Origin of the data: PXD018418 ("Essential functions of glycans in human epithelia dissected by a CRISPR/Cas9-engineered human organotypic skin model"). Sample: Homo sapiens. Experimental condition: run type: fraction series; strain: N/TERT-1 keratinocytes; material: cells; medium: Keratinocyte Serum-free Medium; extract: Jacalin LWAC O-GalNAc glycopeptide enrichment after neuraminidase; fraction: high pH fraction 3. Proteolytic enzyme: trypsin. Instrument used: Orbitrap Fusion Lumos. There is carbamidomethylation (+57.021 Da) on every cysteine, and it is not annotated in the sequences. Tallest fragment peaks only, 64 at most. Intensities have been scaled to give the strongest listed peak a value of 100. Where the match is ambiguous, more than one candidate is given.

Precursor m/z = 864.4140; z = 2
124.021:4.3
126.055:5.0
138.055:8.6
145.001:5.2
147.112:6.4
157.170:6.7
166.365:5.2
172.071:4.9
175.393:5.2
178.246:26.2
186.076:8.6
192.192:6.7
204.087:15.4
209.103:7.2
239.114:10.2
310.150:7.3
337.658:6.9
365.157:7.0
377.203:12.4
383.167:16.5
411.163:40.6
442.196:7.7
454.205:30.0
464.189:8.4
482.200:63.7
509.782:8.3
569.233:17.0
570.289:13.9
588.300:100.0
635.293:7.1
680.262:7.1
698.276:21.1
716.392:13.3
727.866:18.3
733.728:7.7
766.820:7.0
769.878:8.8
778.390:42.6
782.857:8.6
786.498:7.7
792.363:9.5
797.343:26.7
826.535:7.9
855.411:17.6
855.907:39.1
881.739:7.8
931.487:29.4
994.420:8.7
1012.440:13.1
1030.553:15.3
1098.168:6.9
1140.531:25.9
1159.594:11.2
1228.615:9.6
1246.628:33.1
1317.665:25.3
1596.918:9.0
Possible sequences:
1. GDTHASEVSQKPNTEK, 0.99
Modified residues: none; Chemical formula: C70H114N22O29; Calculated mass: 1726.8122 Da; Error: +0.7 ppm; Cleavages seen: 11 of 15; From protein: Transport and Golgi organization protein 1 homolog (MIA3, Q5JRA6); Protein positions: 1091-1106; Peptide ends: one end was not made by the enzyme; Residues the ladder does not order: G1-D2, S9-Q10, P12-N13, T14-E15
Marked peaks:
mz,ion
147.112,y(1)+
209.103,int(HA)
239.114,int(TH)
310.150,int(THA)
377.203,y(3)+
383.167,a(4)+
411.163,b(4)+
442.196,int(PNTE)
454.205,a(5)+
464.189,b(5)-H2O+
482.200,b(5)+
569.233,b(6)+
570.289,y(5)-H2O+
588.300,y(5)+
680.262,b(7)-H2O+
698.276,b(7)+
716.392,y(6)+
727.866,y(13)++
769.878,y(14)-NH3++
778.390,y(14)++
797.343,b(8)+
855.411,parent-H2O++
855.907,parent-NH3++
931.487,y(8)+
994.420,b(10)-H2O+
1012.440,b(10)+
1030.553,y(9)+
1140.531,b(11)+
1159.594,y(10)+
1228.615,y(11)-H2O+
1246.628,y(11)+
1317.665,y(12)+